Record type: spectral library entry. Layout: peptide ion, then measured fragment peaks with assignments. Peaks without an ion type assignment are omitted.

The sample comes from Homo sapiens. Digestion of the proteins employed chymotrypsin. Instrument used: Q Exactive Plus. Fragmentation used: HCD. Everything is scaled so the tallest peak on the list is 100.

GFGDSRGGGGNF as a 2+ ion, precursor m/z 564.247
[120.081,100%] imm(F) | [166.086,39%] y1 | [177.102,53%] a2
[205.097,13%] b2 | [262.118,4%] b3 | [319.140,3%] y3-H2O
[664.320,5%] y7 | [751.345,15%] y8 | [791.344,3%] b9
[848.366,7%] b10 | [866.370,4%] y9 | [906.368,7%] y10-NH3
[923.394,27%] y10 | [962.408,13%] b11
Probability: 0.99

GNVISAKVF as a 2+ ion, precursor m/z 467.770
[120.081,30%] imm(F) | [144.076,3%] a2 | [155.045,18%] b2-NH3
[166.086,23%] y1 | [172.071,100%] b2 | [243.145,15%] a3
[254.114,3%] b3-NH3 | [265.155,5%] y2 | [269.161,1%] int SAK-H2O
[271.139,36%] b3 | [287.171,17%] int SAK | [299.207,3%] int AKV
[327.203,1%] int NVI | [384.226,2%] b4 | [386.239,36%] int SAKV
[393.249,11%] y3 | [400.255,10%] int ISAK | [464.286,6%] y4
[533.310,3%] y5-H2O | [551.317,27%] y5 | [646.394,1%] y6-H2O
[664.402,18%] y6 | [763.471,3%] y7 | [769.455,4%] b8
Probability: 0.99

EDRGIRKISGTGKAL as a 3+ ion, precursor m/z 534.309
[102.056,3%] a1 | [132.102,33%] y1 | [185.128,2%] y2-H2O
[203.139,38%] y2 | [331.232,3%] y3 | [364.198,4%] b6(2+)
[401.176,3%] b3 | [452.951,12%] y13(3+) | [528.306,26%] b9(2+)
[528.636,31%] p-NH3(3+) | [598.336,7%] b11-H2O(2+) | [607.338,6%] b11(2+)
[626.840,8%] b12-H2O(2+) | [627.342,10%] b12-H2O(2+) 13C | [635.847,56%] b12(2+)
[690.884,17%] b13-H2O(2+) | [699.893,100%] b13(2+) | [726.410,9%] b14-H2O(2+)
[735.412,17%] b14(2+)
Probability: 0.99

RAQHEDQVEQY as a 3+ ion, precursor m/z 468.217
[101.071,18%] imm(Q) | [102.055,9%] imm(E) | [110.072,3%] imm(H)
[136.076,30%] imm(Y) | [182.081,33%] y1 | [229.119,2%] int VE
[244.093,3%] int DQ | [247.133,4%] b4(2+) | [292.129,8%] y2-H2O
[293.112,19%] y2-NH3 | [311.656,5%] b5(2+) | [360.165,4%] b6-H2O(2+)
[369.170,34%] b6(2+) | [424.687,4%] b7-NH3(2+) | [433.199,100%] b7(2+)
[474.224,3%] b8-NH3(2+) | [482.733,20%] b8(2+) | [493.261,9%] b4
[547.257,15%] b9(2+) | [737.333,17%] b6 | [865.385,11%] b7
Probability: 0.99

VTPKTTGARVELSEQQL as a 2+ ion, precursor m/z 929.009
[101.071,5%] imm(Q) | [132.102,2%] y1 | [173.128,14%] a2
[201.123,13%] b2 | [226.154,47%] int PK | [242.149,19%] y2-H2O
[243.133,16%] y2-NH3 | [257.125,4%] int QQ | [260.160,13%] y2
[327.202,8%] int TPK | [345.139,2%] int SEQ | [370.208,11%] b8-NH3(2+)
[371.190,7%] y3-NH3 | [388.219,8%] y3 | [473.201,5%] int SEQQ
[509.307,2%] b5-H2O | [517.263,2%] y4 | [527.314,7%] b5
[586.285,3%] y5-H2O | [604.298,4%] y5 | [610.357,2%] b6-H2O
[627.359,2%] b12(2+) | [628.370,3%] b6 | [699.370,22%] y6-H2O
[717.379,3%] y6 | [735.403,3%] b14(2+) | [780.420,3%] y14(2+)
[790.423,8%] b15-H2O(2+) | [799.433,13%] b15(2+) | [819.940,14%] y15-H2O(2+)
[820.436,36%] y15-NH3(2+) | [828.947,100%] y15(2+) | [846.425,2%] y7
[854.456,8%] b16-H2O(2+) | [863.458,20%] b16(2+) | [870.465,2%] y16-H2O(2+)
[870.955,3%] y16-NH3(2+) | [879.471,12%] y16(2+) | [912.525,4%] b9
[920.000,34%] p-H2O(2+) | [1011.592,2%] b10 | [1101.581,2%] y9
[1140.634,12%] b11 | [1172.617,5%] y10 | [1229.642,9%] y11
[1253.719,9%] b12 | [1313.664,2%] y12-NH3 | [1330.694,15%] y12
[1340.756,4%] b13 | [1414.722,6%] y13-NH3 | [1431.738,26%] y13
[1469.800,12%] b14 | [1559.849,3%] y14 | [1597.851,7%] b15
[1656.891,12%] y15
Probability: 0.99